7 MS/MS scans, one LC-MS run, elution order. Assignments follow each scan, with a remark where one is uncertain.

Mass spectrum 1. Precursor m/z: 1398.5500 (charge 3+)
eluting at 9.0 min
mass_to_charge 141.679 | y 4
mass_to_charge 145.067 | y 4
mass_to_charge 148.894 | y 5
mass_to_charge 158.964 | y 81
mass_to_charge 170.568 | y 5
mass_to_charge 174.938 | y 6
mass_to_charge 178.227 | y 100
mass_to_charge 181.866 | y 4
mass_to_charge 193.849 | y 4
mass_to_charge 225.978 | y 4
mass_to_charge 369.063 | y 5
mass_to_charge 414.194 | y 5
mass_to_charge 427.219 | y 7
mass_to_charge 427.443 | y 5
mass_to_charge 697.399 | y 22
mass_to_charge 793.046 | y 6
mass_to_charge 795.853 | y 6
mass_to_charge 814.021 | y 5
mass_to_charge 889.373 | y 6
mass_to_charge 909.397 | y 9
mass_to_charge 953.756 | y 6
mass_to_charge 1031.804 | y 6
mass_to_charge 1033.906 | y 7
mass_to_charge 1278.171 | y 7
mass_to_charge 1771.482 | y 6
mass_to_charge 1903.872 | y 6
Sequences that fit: not identified
Observed mass: 4192.628 Da

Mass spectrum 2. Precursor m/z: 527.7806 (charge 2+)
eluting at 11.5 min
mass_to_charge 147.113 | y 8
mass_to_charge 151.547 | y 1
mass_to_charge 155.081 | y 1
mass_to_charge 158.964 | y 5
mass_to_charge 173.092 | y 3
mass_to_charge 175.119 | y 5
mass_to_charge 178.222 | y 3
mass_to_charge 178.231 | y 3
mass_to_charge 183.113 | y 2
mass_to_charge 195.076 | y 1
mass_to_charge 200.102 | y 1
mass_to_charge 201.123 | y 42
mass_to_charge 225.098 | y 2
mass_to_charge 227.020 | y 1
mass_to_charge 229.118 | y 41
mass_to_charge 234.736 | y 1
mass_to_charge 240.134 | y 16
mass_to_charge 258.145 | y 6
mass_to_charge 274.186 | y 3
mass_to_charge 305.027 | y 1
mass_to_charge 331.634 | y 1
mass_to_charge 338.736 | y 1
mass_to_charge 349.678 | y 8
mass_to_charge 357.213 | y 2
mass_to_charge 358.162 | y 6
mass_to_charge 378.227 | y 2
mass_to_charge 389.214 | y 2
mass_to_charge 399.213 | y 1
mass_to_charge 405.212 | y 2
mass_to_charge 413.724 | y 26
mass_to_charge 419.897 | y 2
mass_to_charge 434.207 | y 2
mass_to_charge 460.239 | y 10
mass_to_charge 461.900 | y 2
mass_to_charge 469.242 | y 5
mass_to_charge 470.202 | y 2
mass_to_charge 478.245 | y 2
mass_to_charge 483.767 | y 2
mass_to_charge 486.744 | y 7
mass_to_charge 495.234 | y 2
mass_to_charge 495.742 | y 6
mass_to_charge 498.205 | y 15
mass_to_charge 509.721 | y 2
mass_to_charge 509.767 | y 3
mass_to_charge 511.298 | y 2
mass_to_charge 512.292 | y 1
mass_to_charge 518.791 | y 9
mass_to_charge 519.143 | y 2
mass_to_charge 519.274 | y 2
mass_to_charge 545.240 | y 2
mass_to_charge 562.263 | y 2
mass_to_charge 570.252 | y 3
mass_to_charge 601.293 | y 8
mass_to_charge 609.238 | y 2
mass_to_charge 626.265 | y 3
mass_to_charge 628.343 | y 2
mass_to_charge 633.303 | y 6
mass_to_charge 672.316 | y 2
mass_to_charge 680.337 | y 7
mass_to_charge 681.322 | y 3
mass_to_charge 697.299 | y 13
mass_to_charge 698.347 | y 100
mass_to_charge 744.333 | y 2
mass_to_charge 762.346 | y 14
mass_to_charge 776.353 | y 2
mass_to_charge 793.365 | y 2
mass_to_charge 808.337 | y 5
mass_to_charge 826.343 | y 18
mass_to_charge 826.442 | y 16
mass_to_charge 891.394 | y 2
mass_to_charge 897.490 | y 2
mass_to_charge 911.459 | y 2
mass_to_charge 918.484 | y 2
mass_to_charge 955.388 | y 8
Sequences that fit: {"VEKPPDNQK": 0.85}
Elemental formula: C45H75N13O16 | Precursor error: +1.1 ppm | Protein's organism: Mus musculus | Observed mass: 1053.547 Da
Labelled peaks: y1 at 147.113, a2 at 201.123, b2 at 229.118, y2-NH3 at 258.145, y6 2+ at 349.678, b3 at 357.213, y3 at 389.214, y7-NH3 2+ at 405.212, y7 2+ at 413.724, y8-H2O 2+ at 469.242, y8 2+ at 478.245, y5 at 601.293, y6-H2O at 680.337, y6-NH3 at 681.322, y6 at 698.347, y7 at 826.442
Probable second peptide in the scan: VEEAQGM(+15.99)M(+15.99)K (2+, m/z 527.73): b3 at 358.162, y4 at 498.205, y5 at 626.265, y6 at 697.299, y7 at 826.343, y8 at 955.388

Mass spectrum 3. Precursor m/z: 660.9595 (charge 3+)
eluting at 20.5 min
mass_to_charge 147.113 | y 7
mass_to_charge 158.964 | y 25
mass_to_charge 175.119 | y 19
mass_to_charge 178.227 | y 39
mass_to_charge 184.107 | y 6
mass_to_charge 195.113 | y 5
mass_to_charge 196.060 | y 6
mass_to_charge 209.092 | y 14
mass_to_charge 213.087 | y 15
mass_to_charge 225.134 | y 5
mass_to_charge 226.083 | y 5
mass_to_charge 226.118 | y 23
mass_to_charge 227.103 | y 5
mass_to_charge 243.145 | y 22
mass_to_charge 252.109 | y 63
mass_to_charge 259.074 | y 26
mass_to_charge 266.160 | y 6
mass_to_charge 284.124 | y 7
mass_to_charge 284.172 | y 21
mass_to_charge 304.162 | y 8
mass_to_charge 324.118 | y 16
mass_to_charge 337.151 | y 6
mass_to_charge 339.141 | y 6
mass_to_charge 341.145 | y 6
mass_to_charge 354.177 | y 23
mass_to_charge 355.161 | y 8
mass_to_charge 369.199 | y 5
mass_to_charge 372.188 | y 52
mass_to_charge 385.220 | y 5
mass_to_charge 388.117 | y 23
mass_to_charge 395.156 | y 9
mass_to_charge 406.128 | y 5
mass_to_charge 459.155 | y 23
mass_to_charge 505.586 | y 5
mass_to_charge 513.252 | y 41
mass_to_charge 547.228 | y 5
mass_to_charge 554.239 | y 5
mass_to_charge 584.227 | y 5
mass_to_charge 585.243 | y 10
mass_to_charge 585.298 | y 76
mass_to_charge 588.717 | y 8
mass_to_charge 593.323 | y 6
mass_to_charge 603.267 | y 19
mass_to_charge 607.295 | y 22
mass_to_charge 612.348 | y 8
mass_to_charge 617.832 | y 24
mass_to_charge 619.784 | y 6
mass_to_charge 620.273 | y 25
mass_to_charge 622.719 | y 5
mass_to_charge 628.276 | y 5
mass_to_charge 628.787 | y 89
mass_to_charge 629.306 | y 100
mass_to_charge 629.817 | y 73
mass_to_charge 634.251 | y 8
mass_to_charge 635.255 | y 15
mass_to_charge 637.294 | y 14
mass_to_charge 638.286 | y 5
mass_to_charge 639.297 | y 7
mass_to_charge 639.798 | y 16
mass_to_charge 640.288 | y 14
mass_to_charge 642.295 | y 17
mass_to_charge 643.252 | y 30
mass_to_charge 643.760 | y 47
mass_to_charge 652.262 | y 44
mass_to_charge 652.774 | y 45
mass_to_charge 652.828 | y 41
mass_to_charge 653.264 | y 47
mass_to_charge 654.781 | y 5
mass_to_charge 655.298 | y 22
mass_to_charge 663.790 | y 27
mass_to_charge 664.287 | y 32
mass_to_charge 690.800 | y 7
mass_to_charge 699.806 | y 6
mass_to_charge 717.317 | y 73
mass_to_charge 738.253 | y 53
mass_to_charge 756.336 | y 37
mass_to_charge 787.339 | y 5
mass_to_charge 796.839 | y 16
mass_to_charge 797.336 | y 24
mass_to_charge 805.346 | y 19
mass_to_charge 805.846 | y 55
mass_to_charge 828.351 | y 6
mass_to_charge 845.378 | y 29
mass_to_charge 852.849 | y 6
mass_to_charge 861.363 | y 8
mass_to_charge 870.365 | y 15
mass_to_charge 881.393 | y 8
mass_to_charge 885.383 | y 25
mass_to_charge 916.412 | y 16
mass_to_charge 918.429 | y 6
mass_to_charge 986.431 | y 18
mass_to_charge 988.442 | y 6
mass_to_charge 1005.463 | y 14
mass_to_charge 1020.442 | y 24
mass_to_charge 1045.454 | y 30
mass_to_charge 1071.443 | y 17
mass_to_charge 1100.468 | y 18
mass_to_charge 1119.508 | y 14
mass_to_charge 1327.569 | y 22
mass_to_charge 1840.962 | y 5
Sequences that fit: no confident match
Observed mass: 1979.857 Da

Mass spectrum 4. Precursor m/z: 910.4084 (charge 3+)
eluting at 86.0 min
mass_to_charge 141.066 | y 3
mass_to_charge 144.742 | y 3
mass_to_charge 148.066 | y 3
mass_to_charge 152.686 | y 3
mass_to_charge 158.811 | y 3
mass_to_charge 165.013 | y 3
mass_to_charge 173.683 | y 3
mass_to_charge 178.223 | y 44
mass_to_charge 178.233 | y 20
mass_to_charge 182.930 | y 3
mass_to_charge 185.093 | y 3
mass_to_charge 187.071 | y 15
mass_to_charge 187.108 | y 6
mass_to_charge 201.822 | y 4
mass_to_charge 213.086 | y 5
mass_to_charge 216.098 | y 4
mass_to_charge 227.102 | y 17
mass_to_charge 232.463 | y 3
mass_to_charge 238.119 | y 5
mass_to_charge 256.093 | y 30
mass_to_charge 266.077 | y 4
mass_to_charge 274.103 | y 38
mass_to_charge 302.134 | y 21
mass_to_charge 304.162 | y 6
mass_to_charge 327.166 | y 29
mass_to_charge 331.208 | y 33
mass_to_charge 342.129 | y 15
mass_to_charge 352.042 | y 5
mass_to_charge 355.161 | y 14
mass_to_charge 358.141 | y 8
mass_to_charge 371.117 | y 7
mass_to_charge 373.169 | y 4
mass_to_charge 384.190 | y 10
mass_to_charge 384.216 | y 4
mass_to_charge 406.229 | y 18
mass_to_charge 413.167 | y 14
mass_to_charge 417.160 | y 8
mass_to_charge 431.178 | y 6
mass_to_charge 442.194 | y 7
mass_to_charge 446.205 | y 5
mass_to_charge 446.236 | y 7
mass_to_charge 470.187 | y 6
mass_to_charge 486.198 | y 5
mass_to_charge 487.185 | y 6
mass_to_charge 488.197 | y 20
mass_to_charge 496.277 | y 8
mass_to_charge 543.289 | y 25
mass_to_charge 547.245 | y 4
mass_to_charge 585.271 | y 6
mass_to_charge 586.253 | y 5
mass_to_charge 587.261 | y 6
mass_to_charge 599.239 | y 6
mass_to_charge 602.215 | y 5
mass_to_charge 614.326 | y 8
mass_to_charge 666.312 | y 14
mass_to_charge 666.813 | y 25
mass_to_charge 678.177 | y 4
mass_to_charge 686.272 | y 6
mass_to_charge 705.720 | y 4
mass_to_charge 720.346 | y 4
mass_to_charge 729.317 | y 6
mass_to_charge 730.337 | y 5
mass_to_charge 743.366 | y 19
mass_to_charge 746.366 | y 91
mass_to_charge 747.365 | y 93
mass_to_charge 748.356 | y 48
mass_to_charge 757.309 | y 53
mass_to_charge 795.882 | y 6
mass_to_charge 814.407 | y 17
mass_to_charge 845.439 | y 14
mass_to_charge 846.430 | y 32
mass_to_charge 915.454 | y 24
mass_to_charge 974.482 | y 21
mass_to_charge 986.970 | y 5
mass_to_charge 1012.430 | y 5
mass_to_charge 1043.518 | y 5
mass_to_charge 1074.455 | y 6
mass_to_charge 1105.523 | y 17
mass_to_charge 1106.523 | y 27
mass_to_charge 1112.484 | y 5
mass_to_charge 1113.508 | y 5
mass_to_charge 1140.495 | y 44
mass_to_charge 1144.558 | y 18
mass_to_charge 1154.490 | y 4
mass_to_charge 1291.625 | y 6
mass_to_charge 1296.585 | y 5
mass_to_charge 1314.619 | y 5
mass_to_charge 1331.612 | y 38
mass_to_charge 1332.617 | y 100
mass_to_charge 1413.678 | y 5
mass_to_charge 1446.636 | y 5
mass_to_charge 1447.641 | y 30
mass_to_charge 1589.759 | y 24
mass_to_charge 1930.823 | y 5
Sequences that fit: unidentified
Observed mass: 2728.203 Da

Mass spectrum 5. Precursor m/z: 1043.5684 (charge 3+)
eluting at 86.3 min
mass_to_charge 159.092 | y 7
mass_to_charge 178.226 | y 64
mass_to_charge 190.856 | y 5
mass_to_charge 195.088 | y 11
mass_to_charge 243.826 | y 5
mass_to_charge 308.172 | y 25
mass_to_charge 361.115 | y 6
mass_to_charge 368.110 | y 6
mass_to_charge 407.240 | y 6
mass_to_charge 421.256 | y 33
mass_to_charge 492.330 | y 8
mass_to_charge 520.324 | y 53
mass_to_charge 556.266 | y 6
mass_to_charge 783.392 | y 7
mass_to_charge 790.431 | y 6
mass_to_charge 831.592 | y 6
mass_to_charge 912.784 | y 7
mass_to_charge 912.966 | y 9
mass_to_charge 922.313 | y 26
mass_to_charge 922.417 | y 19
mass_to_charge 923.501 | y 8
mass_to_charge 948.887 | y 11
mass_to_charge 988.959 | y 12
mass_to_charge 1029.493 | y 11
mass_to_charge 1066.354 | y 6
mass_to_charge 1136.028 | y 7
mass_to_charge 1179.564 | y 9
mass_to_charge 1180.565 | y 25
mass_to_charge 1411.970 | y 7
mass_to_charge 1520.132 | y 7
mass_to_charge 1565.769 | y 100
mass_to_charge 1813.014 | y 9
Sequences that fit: not identified
Observed mass: 3127.683 Da

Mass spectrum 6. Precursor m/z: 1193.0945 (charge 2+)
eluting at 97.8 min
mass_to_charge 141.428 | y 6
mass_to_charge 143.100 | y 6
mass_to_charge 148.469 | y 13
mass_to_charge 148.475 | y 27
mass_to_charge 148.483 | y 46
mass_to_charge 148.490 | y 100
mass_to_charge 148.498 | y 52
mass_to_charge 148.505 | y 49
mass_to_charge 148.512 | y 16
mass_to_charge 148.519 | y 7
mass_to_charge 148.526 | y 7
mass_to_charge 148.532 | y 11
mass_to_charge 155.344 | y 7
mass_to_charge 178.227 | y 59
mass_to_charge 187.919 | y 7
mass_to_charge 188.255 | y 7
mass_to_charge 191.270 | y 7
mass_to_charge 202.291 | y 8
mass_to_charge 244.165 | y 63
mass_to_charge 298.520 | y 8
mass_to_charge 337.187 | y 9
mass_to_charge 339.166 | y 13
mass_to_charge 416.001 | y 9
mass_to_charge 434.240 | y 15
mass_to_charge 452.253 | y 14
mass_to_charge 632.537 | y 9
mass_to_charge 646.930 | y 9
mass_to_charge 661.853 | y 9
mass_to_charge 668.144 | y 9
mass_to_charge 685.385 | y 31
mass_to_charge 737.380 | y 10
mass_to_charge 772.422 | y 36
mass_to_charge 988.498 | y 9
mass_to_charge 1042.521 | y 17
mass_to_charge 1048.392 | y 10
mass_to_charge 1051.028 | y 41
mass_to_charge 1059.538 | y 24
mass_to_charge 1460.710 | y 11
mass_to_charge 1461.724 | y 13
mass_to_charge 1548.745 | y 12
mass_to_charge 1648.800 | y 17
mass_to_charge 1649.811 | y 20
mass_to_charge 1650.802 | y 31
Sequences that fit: {"VADPGPSITSSNTVATDSPGSSIPK": 0.90}
Elemental formula: C100H165N27O40 | Precursor error: +1.6 ppm | Protein's organism: Mus musculus | Observed mass: 2384.174 Da
Labelled peaks: y2 at 244.165, int PGPS at 339.166, int PGPSI at 452.253, y7 at 685.385, b8 at 737.380, y8 at 772.422, y10 at 988.498, y11-NH3 at 1042.521, y11 at 1059.538, y15 at 1460.710, y15 isotope at 1461.724, y17 at 1648.800, y17 isotope at 1649.811, y17 2nd isotope at 1650.802

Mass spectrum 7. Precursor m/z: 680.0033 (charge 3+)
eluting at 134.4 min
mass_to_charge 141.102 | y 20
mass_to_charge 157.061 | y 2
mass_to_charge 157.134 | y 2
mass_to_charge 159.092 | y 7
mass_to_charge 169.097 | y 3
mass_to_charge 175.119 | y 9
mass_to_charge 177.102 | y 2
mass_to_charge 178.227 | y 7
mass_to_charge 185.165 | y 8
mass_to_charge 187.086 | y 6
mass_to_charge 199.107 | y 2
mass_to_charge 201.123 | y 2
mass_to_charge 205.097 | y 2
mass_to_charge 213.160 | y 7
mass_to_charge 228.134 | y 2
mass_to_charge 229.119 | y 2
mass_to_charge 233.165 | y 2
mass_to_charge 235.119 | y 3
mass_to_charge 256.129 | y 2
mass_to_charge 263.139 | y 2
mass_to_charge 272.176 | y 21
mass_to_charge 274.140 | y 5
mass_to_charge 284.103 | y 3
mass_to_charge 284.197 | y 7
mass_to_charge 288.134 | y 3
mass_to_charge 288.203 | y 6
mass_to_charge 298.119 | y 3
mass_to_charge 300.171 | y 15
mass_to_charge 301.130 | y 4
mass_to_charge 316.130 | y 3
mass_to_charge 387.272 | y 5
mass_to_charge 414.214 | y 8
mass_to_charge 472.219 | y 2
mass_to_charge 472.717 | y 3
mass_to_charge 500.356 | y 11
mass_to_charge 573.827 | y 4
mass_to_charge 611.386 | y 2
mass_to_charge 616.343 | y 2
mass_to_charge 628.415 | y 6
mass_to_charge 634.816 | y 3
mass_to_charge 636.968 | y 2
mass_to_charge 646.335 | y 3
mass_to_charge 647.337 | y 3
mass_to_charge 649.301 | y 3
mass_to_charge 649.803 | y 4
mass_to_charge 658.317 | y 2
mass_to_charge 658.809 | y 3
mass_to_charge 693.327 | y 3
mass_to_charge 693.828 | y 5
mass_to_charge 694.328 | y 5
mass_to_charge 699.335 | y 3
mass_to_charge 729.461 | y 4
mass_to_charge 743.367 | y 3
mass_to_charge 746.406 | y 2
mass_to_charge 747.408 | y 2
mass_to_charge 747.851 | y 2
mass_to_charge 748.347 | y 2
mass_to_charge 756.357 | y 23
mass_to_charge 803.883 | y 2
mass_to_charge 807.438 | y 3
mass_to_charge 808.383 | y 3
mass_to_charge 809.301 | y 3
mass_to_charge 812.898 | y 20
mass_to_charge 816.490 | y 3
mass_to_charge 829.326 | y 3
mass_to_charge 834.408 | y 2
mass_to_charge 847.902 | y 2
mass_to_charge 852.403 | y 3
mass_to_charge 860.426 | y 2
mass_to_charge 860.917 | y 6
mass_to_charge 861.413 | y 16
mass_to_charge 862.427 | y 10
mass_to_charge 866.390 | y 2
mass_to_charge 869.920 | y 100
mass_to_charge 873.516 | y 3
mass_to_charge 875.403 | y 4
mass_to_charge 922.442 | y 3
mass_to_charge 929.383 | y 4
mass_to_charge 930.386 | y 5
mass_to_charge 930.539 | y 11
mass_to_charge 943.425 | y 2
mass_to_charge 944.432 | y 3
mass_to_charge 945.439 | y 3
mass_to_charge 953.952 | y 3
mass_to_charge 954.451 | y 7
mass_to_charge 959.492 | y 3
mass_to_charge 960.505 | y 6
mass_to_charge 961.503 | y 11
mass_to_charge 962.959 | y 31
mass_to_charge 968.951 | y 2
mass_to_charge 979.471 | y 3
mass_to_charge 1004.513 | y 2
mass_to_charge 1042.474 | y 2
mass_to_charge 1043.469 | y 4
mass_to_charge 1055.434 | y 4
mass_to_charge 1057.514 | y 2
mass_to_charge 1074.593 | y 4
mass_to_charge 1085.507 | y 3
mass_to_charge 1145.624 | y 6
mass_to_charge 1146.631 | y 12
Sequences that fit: unknown
Observed mass: 2036.988 Da

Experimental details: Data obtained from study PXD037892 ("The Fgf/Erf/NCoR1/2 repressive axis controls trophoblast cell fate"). Origin (species): Mus musculus. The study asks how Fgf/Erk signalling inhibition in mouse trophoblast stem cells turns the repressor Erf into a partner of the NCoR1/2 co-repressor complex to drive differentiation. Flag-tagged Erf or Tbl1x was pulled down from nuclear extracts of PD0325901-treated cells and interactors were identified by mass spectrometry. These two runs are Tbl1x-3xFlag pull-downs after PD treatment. Conditions of this sample: strain: TSGFP trophoblast stem cell line; material: trophoblast stem cells; genotype: Tbl1x-3xFlag overexpression; treatment: PD0325901; dose: 3 µM; extract: anti-FLAG co-immunoprecipitation of nuclear extract, on-bead digest; method: Orbitrap Fusion Lumos. The proteins were cleaved with trypsin. Fragmentation by HCD.